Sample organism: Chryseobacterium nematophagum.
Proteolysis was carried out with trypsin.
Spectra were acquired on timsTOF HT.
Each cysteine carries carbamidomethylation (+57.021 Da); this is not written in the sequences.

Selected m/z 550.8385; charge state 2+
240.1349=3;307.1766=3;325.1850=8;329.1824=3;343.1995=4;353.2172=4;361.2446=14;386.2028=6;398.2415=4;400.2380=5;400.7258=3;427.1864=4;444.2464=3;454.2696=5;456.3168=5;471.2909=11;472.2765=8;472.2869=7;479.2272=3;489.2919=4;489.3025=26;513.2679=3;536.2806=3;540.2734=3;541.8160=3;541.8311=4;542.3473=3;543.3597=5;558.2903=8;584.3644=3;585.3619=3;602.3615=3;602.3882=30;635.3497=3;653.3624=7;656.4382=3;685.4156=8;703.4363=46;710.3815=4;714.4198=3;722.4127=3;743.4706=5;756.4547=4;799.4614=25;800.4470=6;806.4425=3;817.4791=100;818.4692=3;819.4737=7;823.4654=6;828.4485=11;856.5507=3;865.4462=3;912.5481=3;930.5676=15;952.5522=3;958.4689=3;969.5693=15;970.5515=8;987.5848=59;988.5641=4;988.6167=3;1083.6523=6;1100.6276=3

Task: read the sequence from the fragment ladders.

The precursor sits at m/z 550.8385 with charge 2+, so the neutral mass is 1099.662 Da.

y ladder as read from the C-terminus, with water plus a proton (19.018) as the base:
y 361.2446: +342.2268 = a gap, left open
y 489.3025: +128.0579 = Q
y 602.3882: +113.0857 = L/I
y 703.4363: +101.0481 = T
y 817.4791: +114.0428 = N
y 930.5676: +113.0885 = L/I
y 987.5848: +57.0172 = G
End of the y ladder to MH+: 113.08 = L/I

Partial sequence: LGLNTLQ<gap 342.2268>. I and L are not distinguished.

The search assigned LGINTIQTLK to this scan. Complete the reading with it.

342.2268 Da is TLK, whose residues add up to 342.227.
Calculated mass 1099.660 Da; observed 1099.662 Da.

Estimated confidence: very strong
Assignments: {"y3+": 361.2446, "y4+": 489.3025, "y5+": 602.3882, "y6+": 703.4363, "y7+": 817.4791, "y8+": 930.5676, "y9+": 987.5848, "b4+": 398.2415, "y4-H2O+": 471.2909, "y4-NH3+": 472.2765, "y5-NH3+": 585.3619, "y7-H2O+": 799.4614, "y7-NH3+": 800.4470, "y7-H2O++": 400.2380, "y7-NH3++": 400.7258, "y8-H2O+": 912.5481, "y9-H2O+": 969.5693, "y9-NH3+": 970.5515, "b8-H2O+": 823.4654, "precursor-H2O++": 541.8311, "internal TIQ-H2O": 325.1850, "internal INT": 329.1824, "internal TIQ": 343.1995, "internal GINT": 386.2028, "internal TIQT": 444.2464}
Likely co-fragmented peptide: QDLSISPIVK, 2+, precursor 550.32. Ions: y4+ 456.3168, y6+ 656.4382, y7+ 743.4706, y8+ 856.5507